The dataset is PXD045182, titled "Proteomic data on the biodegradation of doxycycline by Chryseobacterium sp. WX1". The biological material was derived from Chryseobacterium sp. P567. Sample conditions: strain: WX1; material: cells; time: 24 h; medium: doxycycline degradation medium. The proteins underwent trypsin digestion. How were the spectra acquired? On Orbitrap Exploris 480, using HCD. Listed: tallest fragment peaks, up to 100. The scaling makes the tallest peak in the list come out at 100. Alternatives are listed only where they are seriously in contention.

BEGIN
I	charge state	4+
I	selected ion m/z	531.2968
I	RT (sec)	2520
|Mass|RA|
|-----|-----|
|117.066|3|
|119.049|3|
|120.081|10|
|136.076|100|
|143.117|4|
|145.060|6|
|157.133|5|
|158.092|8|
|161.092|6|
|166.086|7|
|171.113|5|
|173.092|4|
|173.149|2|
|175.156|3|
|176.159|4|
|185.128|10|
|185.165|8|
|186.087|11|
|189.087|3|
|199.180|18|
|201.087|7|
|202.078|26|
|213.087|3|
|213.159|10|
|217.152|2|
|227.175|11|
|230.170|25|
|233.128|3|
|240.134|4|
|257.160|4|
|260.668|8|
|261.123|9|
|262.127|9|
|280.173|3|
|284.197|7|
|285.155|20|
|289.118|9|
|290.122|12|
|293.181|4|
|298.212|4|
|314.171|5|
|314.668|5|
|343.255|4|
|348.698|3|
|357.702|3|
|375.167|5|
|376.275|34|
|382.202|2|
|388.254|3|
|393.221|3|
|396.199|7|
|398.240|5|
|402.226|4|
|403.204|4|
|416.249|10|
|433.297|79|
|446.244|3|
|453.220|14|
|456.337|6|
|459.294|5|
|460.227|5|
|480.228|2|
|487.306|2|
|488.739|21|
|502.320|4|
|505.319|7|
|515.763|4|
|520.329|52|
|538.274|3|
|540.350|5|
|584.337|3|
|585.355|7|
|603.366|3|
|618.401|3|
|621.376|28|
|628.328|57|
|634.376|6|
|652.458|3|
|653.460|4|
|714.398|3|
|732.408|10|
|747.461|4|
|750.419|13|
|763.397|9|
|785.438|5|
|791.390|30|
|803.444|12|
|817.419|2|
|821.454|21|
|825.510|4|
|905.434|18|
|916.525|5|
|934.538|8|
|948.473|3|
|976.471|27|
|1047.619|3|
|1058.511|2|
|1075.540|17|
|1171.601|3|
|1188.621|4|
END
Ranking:
#1 (tmt)-WDPYNAVIIAETSGK(tmt) (0.98)
Modifications: a TMT 6/10/11-plex tag on the N-terminus and a TMT 6/10/11-plex tag on K15
Chemical formula: C92[13C]8H154N20[15N]2O28
Theoretical neutral mass: 2121.1512 Da
Precursor error: +3.2 ppm
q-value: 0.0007
Protein: DNA-directed RNA polymerase subunit beta' (rpoC, A0A1Z3W9B4)
Precursor neutral mass: 2121.158 Da
Fragment annotation: 136.076 (imm. Y), 433.297 (y2), 628.328 (b3), 520.329 (y3), 376.275 (y1), 791.390 (b4), 621.376 (y4), 976.471 (b6), 230.170 (tag ion), 821.454 (y6), 285.155 (int(NAV)), 199.180 (int(II-CO)), 905.434 (b5), 1075.540 (b7), 750.419 (y5), 803.444 (y6-H2O), 186.087 (int(NA)), 227.175 (int(II)), 416.249 (b1), 213.159 (int(VI)), 732.408 (y5-H2O), 185.128 (int(IA)), 763.397 (a4), 261.123 (int(PY)), 260.668 (y3^2), 158.092 (int(NA-CO)), 185.165 (int(VI-CO)), 934.538 (y7), 201.087 (int(AE)), 284.197 (int(AVI)), 161.092 (int(TS-CO)), 145.060 (int(SG)), 171.113 (int(AV)), 375.167 (int(PYN)), 916.525 (y7-H2O), 157.133 (int(IA-CO)), 398.240 (int(NAVI)), 314.171 (int(IAE)), 1188.621 (b8), 143.117 (int(AV-CO)), 402.226 (y6-H2O^2), 502.320 (y3-H2O), 173.092 (int(AE-CO)), 298.212 (int(IIA)), 189.087 (int(TS)), 388.254 (a1), 213.087 (int(DP)), 603.366 (y4-H2O), 948.473 (a6), 233.128 (int(PY-CO)), 1047.619 (y8), 117.066 (int(SG-CO)), 1171.601 (b8-NH3), 1058.511 (b7-NH3), 217.152 (y2^2)